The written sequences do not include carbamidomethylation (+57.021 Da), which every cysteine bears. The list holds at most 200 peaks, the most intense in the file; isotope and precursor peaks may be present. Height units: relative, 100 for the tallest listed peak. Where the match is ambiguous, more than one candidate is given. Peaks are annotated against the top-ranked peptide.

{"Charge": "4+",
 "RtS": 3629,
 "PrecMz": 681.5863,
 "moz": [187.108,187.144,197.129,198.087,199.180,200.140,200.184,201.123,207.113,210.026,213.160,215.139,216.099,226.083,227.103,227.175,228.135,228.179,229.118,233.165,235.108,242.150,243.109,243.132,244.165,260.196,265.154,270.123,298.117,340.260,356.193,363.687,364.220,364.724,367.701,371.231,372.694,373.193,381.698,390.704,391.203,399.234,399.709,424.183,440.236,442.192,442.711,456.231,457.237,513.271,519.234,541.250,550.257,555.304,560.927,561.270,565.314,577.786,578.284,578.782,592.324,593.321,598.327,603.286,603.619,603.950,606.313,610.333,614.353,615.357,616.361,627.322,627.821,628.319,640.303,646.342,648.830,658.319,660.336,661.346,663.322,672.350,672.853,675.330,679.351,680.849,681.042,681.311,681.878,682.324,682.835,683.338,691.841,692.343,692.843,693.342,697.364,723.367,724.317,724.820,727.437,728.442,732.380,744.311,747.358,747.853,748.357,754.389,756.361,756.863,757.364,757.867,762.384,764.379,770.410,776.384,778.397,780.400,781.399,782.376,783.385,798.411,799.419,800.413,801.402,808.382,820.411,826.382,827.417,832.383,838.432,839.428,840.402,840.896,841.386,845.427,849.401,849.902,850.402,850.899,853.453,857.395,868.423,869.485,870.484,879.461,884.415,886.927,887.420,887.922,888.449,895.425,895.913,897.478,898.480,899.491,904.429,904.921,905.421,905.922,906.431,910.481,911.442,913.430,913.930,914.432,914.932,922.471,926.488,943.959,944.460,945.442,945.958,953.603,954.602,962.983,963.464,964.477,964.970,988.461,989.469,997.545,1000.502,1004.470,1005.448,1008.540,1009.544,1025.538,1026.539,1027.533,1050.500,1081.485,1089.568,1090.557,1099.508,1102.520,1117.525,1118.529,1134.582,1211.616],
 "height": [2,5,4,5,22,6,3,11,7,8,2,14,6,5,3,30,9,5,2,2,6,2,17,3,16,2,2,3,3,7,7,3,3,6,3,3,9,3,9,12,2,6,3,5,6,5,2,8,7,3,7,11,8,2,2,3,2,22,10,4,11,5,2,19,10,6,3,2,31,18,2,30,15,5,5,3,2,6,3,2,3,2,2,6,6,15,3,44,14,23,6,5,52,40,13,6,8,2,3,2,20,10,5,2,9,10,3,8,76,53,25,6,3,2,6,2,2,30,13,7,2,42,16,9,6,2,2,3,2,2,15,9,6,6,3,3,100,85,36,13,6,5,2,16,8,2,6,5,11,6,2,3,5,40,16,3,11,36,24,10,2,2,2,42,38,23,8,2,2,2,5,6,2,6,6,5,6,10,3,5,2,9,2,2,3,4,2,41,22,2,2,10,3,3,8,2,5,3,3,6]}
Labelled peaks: 187.108 is internal VS | 200.140 is internal VQ-CO | 201.123 is internal TV | 215.139 is a2 | 228.135 is internal VQ | 229.118 is internal EV | 243.132 is b2 | 390.704 is b7-H2O(2+) | 391.203 is b7-H2O(2+) isotope | 399.234 is b3 | 399.709 is b7(2+) | 440.236 is b8-H2O(2+) | 456.231 is y4 | 513.271 is b9(2+) | 555.304 is y5 | 577.786 is y9(2+) | 578.284 is y9(2+) isotope | 578.782 is y9(2+) 2nd isotope | 592.324 is b5-H2O | 606.313 is b10(2+) | 610.333 is b5 | 627.322 is y10(2+) | 627.821 is y10(2+) isotope | 628.319 is y10(2+) 2nd isotope | 679.351 is b6-H2O | 691.841 is y11(2+) | 692.343 is y11(2+) isotope | 692.843 is y11(2+) 2nd isotope | 693.342 is y11(2+) 3rd isotope | 697.364 is b6 | 723.367 is y6-H2O | 747.358 is y12-H2O(2+) | 747.853 is y12-NH3(2+) | 748.357 is y12-NH3(2+) isotope | 756.361 is y12(2+) | 756.863 is y12(2+) isotope | 757.364 is y12(2+) 2nd isotope | 757.867 is y12(2+) 3rd isotope | 770.410 is a7 | 780.400 is b7-H2O | 781.399 is b7-H2O isotope | 798.411 is b7 | 799.419 is b7 isotope | 838.432 is y7 | 839.428 is y7 isotope | 840.402 is y13-H2O(2+) | 849.401 is y13(2+) | 849.902 is y13(2+) isotope | 850.402 is y13(2+) 2nd isotope | 850.899 is y13(2+) 3rd isotope | 869.485 is a8 | 870.484 is a8 isotope | 879.461 is b8-H2O | 897.478 is b8 | 898.480 is b8 isotope | 899.491 is b8 2nd isotope | 904.429 is y14-H2O(2+) | 904.921 is y14-NH3(2+) | 905.421 is y14-NH3(2+) isotope | 905.922 is y14-NH3(2+) 2nd isotope | 906.431 is y14-NH3(2+) 3rd isotope | 913.430 is y14(2+) | 913.930 is y14(2+) isotope | 914.432 is y14(2+) 2nd isotope | 914.932 is y14(2+) 3rd isotope | 997.545 is a9 | 1025.538 is b9 | 1026.539 is b9 isotope | 1211.616 is b10
Suggested sequence: EIRPNSTVQWEEVCRPWVSGHR as its M+1 isotope [90%]
Mods: only the fixed ones
Share of listed intensity explained: 61%
From protein: Coagulation factor XIII A chain (F13A1, P00488)
Species: Homo sapiens

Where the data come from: The analysed material came from Homo sapiens. Sample details: material: lung tissue; clinical group: lung adenocarcinoma tumor; method: nanoLC-MS/MS, Q Exactive Plus, data-dependent, label-free. The digesting enzyme was trypsin. Fragmentation used: HCD.